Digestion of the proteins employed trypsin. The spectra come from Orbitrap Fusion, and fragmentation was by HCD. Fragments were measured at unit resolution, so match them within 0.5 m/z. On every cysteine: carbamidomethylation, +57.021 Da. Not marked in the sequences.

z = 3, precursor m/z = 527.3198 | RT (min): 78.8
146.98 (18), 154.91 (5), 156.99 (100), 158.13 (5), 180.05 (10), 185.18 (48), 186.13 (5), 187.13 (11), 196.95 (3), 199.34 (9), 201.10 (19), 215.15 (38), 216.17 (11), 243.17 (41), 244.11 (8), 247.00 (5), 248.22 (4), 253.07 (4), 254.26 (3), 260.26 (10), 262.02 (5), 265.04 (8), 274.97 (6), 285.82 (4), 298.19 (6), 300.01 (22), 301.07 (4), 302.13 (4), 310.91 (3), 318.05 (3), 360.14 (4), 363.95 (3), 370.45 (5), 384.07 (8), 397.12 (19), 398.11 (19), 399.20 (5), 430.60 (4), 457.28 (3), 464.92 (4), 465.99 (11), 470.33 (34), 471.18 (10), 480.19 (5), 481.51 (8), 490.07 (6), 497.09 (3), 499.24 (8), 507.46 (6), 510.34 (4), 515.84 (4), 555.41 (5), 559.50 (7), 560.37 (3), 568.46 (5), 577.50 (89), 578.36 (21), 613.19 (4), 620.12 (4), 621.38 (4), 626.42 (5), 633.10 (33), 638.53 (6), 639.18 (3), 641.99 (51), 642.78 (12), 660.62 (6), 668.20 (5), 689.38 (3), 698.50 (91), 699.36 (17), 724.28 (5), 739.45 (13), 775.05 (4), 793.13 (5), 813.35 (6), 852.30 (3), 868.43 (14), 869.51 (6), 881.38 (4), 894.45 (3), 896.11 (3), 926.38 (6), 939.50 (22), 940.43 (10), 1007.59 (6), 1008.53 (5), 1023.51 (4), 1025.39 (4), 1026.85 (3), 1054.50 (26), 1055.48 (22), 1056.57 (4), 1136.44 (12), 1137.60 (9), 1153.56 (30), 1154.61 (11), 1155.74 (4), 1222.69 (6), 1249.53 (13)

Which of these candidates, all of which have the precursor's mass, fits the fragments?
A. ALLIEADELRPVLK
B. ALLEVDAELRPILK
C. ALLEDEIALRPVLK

(B)

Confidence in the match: 0.99
Fragment ions:
  146.98 y1
  156.99 a2
  185.18 b2
  187.13 y3 2+
  260.26 y2
  298.19 b3
  465.99 y12 3+
  470.33 y4 or y8 2+
  577.50 y10 2+
  626.42 y5
  641.99 y11 2+
  698.50 y12 2+
  739.45 y6
  868.43 y7
  869.51 y7 13C
  939.50 y8
  940.43 y8 13C
  1054.50 y9
  1153.56 y10
  1154.61 y10 13C